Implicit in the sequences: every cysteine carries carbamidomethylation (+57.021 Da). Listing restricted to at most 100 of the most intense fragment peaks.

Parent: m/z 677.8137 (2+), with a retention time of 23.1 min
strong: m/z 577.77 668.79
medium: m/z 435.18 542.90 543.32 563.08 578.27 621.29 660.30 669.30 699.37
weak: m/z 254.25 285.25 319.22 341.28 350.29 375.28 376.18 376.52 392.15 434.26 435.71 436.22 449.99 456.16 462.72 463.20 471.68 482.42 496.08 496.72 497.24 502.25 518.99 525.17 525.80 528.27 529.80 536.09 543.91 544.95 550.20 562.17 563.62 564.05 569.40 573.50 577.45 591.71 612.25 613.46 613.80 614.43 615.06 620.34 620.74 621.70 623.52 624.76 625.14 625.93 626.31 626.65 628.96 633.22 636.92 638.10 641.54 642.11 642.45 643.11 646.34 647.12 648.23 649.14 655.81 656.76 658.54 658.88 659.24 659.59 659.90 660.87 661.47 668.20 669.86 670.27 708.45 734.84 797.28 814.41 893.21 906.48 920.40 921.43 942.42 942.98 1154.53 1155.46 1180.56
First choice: LSPDQDHQQMR
Probability correct: 99%
PTMs: none
Chemical formula: C54H87N19O20S
Calculated monoisotopic mass: 1353.6095 Da
Precursor error: +2.4 ppm
Matched intensity: 32%
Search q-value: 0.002
Stretches of unproven order: P3-D4, Q9-R11
What each peak is: 434.26 y3, 562.17 y4, 577.77 y9(2+), 621.29 y10(2+), 668.79 prec-H2O(2+), 699.37 y5, 797.28 y6-NH3, 814.41 y6, 942.42 y7

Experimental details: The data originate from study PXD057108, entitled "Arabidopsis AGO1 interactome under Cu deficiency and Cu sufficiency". Sample species: Arabidopsis thaliana. Sample details: strain: Col-0; material: seedlings; time: 12 days growth; extract: Strep-Tactin affinity purification of TST-AGO1 complexes. Peptides were generated by digestion with trypsin. Spectra were recorded on Orbitrap Fusion using CID fragmentation. The fragment scans are low resolution (about ±0.5 m/z).